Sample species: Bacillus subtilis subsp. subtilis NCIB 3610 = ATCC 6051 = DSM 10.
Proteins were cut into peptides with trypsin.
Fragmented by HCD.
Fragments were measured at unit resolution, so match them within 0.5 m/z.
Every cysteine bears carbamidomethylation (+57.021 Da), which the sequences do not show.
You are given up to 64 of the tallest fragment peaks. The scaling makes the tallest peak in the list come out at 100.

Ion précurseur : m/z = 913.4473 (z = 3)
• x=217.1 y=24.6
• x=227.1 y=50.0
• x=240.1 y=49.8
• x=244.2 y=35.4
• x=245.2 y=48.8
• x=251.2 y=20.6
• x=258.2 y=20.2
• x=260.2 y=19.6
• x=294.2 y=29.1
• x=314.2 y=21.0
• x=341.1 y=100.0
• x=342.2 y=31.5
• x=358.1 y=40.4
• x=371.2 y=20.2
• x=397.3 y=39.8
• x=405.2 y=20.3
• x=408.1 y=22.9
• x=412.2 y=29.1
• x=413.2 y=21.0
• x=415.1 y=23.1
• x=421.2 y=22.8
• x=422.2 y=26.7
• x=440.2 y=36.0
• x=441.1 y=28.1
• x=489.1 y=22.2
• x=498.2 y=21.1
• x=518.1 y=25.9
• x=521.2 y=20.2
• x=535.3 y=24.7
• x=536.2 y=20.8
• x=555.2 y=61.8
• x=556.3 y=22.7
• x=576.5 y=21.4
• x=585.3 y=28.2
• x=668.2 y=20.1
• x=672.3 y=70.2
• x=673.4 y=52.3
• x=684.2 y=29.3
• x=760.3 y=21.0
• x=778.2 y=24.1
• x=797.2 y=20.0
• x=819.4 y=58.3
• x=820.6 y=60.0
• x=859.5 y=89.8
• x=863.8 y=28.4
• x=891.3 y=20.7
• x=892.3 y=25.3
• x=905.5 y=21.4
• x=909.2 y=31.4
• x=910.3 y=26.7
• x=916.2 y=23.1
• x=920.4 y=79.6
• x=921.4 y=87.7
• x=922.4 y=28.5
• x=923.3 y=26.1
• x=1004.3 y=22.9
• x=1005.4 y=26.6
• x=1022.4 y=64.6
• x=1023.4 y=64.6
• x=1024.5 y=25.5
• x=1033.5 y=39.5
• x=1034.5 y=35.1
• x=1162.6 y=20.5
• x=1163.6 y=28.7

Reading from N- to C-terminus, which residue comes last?
Lysine [K].

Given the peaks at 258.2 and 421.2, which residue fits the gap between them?
The difference is 163.0, which corresponds to tyrosine (Y), residue mass 163.1.

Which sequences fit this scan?
EKYDELMLPENVDELTFSSTHLK
Probability correct: 99%

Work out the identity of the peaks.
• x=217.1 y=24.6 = none
• x=227.1 y=50.0 = none
• x=240.1 y=49.8 = b2-H2O+
• x=244.2 y=35.4 = none
• x=245.2 y=48.8 = none
• x=251.2 y=20.6 = none
• x=258.2 y=20.2 = b2+
• x=260.2 y=19.6 = y2+
• x=294.2 y=29.1 = none
• x=314.2 y=21.0 = none
• x=341.1 y=100.0 = none
• x=342.2 y=31.5 = none
• x=358.1 y=40.4 = none
• x=371.2 y=20.2 = none
• x=397.3 y=39.8 = y3+
• x=405.2 y=20.3 = none
• x=408.1 y=22.9 = none
• x=412.2 y=29.1 = none
• x=413.2 y=21.0 = none
• x=415.1 y=23.1 = none
• x=421.2 y=22.8 = b3+
• x=422.2 y=26.7 = none
• x=440.2 y=36.0 = none
• x=441.1 y=28.1 = none
• x=489.1 y=22.2 = none
• x=498.2 y=21.1 = y4+
• x=518.1 y=25.9 = b4-H2O+
• x=521.2 y=20.2 = none
• x=535.3 y=24.7 = none
• x=536.2 y=20.8 = none
• x=555.2 y=61.8 = none
• x=556.3 y=22.7 = none
• x=576.5 y=21.4 = none
• x=585.3 y=28.2 = y5+
• x=668.2 y=20.1 = none
• x=672.3 y=70.2 = y6+
• x=673.4 y=52.3 = none
• x=684.2 y=29.3 = none
• x=760.3 y=21.0 = b6-H2O+
• x=778.2 y=24.1 = b6+
• x=797.2 y=20.0 = none
• x=819.4 y=58.3 = y7+
• x=820.6 y=60.0 = none
• x=859.5 y=89.8 = none
• x=863.8 y=28.4 = none
• x=891.3 y=20.7 = b7-H2O+
• x=892.3 y=25.3 = b7-NH3+
• x=905.5 y=21.4 = none
• x=909.2 y=31.4 = none
• x=910.3 y=26.7 = none
• x=916.2 y=23.1 = none
• x=920.4 y=79.6 = y8+
• x=921.4 y=87.7 = none
• x=922.4 y=28.5 = none
• x=923.3 y=26.1 = none
• x=1004.3 y=22.9 = none
• x=1005.4 y=26.6 = b8-NH3+
• x=1022.4 y=64.6 = b8+
• x=1023.4 y=64.6 = none
• x=1024.5 y=25.5 = none
• x=1033.5 y=39.5 = y9+
• x=1034.5 y=35.1 = none
• x=1162.6 y=20.5 = y10+
• x=1163.6 y=28.7 = none